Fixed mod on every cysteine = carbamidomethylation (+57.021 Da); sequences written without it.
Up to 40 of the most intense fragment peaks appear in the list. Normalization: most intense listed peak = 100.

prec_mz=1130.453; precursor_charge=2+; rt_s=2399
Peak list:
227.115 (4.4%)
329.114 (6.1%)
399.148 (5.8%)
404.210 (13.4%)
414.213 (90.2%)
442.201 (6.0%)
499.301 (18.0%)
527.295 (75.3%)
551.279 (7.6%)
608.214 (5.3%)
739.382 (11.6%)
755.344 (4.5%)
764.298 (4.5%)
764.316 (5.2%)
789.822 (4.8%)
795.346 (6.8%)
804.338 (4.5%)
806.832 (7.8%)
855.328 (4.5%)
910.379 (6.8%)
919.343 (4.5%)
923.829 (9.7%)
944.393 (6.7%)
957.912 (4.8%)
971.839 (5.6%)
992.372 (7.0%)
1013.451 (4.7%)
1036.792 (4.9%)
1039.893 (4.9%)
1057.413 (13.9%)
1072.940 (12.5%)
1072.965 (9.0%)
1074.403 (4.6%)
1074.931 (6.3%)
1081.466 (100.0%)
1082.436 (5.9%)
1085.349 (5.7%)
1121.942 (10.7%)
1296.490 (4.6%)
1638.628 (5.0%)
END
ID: IYHLPDAES(+79.97)DEDEDFKEQ
Confidence: very high
Modifications: phosphorylation on S9; Molecular formula: C94H135N22O41P; Calculated monoisotopic mass: 2258.8893 Da; Intensity explained: 72%; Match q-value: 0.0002; Protein match: Septin-2 (SEPTIN2, Q15019); Position in protein: 210-227; Taxon: Homo sapiens; Observed mass: 2258.891 Da; Termini: one end was not made by the enzyme; Residues whose order the peaks leave open: I1-Y2, P5-D6, A7-E11, E13-D14, K16-E17
What each peak is: 404.210: y3, 414.213: b3, 499.301: a4, 527.295: b4, 551.279: y4, 739.382: b6, 795.346: y6, 855.328: b14^2, 910.379: y7, 923.829: y15^2, 992.372: y16^2, 1057.413: b17^2, 1081.466: prec-98^2, 1121.942: prec-17^2

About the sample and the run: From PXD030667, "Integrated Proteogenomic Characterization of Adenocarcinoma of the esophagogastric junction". Sample source (organism): Homo sapiens. Tissue ground in liquid nitrogen, Triton X-100 lysis, TCA precipitation, trypsin digestion; IMAC phosphopeptide enrichment for phosphoproteome; nanoElute nanoLC on 25 cm C18 column, timsTOF Pro in PASEF mode. Proteins were digested with trypsin.